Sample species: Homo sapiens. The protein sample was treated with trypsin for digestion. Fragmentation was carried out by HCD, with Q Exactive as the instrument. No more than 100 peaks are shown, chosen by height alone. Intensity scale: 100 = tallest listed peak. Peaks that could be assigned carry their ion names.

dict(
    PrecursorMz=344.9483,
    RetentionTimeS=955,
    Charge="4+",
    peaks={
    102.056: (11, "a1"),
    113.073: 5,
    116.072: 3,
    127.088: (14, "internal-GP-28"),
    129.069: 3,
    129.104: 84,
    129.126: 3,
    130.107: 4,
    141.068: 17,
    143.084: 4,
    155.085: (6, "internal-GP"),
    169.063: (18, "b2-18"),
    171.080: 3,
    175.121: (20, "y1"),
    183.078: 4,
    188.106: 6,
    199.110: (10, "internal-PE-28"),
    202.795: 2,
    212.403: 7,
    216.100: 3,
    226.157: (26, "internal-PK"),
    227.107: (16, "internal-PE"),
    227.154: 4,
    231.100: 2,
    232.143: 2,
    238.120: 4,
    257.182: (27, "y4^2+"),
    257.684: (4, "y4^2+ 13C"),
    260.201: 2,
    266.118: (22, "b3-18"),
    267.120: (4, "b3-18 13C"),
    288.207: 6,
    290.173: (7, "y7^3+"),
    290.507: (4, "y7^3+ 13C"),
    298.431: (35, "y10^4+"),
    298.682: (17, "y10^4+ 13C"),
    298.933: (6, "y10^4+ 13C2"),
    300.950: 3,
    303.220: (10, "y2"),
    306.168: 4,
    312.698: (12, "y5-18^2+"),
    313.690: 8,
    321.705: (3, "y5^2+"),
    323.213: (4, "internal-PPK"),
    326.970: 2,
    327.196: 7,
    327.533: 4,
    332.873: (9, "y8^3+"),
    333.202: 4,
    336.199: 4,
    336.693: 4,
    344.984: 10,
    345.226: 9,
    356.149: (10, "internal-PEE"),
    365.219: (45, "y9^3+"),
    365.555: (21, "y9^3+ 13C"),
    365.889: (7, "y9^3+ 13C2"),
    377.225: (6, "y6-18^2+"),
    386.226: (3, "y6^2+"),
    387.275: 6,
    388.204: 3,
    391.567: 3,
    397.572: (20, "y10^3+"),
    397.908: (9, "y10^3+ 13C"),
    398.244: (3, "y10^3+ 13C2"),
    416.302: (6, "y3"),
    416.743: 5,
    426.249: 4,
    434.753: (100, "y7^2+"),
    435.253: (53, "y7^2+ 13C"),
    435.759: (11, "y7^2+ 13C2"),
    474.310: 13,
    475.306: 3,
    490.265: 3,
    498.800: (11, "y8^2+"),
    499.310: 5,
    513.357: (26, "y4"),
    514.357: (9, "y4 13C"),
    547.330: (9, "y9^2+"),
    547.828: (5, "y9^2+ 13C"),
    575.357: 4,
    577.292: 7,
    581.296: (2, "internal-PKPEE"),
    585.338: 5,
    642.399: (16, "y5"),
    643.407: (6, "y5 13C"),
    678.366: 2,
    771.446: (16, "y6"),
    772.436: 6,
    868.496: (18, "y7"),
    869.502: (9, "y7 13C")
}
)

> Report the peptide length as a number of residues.
The peptide is 12 residues long.

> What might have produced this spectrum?
EGPPKPEEPLKR
Confidence: 99%